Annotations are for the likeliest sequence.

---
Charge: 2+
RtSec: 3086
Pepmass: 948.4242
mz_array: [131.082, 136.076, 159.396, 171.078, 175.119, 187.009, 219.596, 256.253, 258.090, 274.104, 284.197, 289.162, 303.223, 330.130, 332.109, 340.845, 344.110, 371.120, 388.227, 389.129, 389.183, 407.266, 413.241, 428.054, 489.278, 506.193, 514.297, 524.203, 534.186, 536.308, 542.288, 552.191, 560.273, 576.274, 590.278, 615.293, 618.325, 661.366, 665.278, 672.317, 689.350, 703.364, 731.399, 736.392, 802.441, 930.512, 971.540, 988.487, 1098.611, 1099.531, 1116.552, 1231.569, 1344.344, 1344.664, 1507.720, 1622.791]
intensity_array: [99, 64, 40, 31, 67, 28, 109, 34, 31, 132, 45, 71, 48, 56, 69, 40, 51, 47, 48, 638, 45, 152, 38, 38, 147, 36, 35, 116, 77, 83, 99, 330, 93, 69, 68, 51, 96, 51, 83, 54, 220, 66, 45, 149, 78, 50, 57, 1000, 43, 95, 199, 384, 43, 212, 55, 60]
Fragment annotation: a1 = 131.082, Y immonium = 136.076, y1 = 175.119, internal PC[Carbamidomethyl] = 258.090, b2 = 274.104, y2 = 289.162, b3-H2O = 371.120, y3 = 388.227, b3 = 389.129, y4 = 489.278, b4-H2O = 534.186, b4 = 552.191, y5 = 618.325, b5 = 665.278, y6 = 731.399, y8 = 988.487, y9-NH3 = 1099.531, y9 = 1116.552, y10 = 1231.569, y11 = 1344.664, y12 = 1507.720
Possible sequences: {"[Carbamidomethyl]-TDDYLDQPC[Carbamidomethyl]LETVNR": "weak, 60%", "TD[Carbamidomethyl]DYLDQPC[Carbamidomethyl]LETVNR": "very weak, 10%", "another sequence or form": "very weak, 30%"}
Precursor neutral mass: 1894.834 Da

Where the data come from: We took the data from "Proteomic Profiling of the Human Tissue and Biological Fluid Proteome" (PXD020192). This sample is of Homo sapiens origin. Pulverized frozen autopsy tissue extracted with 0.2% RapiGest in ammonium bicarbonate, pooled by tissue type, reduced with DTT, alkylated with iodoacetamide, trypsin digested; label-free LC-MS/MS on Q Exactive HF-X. Proteolysis was carried out with trypsin. The experiment used HCD for fragmentation.